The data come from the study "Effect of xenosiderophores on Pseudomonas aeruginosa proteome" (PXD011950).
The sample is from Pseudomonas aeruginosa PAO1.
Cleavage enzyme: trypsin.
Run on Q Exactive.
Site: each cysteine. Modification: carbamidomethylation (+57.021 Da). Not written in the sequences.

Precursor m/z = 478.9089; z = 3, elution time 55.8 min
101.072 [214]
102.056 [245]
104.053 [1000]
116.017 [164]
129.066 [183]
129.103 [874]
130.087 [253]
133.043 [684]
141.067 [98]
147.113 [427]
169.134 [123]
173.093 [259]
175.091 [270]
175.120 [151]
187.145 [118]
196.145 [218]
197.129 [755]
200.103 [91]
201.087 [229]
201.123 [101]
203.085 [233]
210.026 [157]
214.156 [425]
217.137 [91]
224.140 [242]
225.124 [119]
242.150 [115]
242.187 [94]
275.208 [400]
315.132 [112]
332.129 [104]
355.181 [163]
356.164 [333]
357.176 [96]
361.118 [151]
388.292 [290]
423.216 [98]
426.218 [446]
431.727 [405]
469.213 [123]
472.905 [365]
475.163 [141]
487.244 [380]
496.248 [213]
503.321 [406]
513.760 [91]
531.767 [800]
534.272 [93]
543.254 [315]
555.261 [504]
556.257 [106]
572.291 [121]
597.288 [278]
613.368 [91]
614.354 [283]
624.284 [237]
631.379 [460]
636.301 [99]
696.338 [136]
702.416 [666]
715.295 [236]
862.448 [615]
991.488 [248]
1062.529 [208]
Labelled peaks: immonium M 104.05; y1-H2O 129.10; y9^2 531.77; immonium C(cam) 133.04; y6 702.42; y7 862.45; b5-H2O 555.26; y5 631.38; b4-H2O 426.22; y1 147.11; a2 214.16; y4 503.32; y7^2 431.73; y2 275.21; y8-H2O^2 487.24; parent-H2O^3 472.91; b3-NH3 356.16; y3 388.29; y5-NH3 614.35; y10^2 597.29; int. MA-CO 175.09; int. AE-CO 173.09; y1-NH3 130.09; y8 991.49; immonium E 102.06; b2-H2O 224.14; b6-H2O 715.30; int. MA 203.09; int. AE 201.09; a1 101.07; y8^2 496.25; y9 1062.53; b3-H2O 355.18; int. AEC 361.12; int. CAQD 475.16; b2-NH3 225.12; b2 242.15; int. AQD 315.13; int. MAE 332.13; y7-NH3^2 423.22; int. QDI 357.18; int. IK 242.19; int. AQ 200.10; y5-H2O 613.37
Top candidate: QLMAECAQDIKK
How sure: 99%
Mods: only the fixed ones; Elemental formula: C59H103N17O20S2; Precursor mass error: +2.9 ppm; Source protein: Glutarate-semialdehyde dehydrogenase (davD, Q9I6M5); Taxon: Pseudomonas aeruginosa; Neutral mass: 1433.705 Da; Order taken from the database: Q1-L2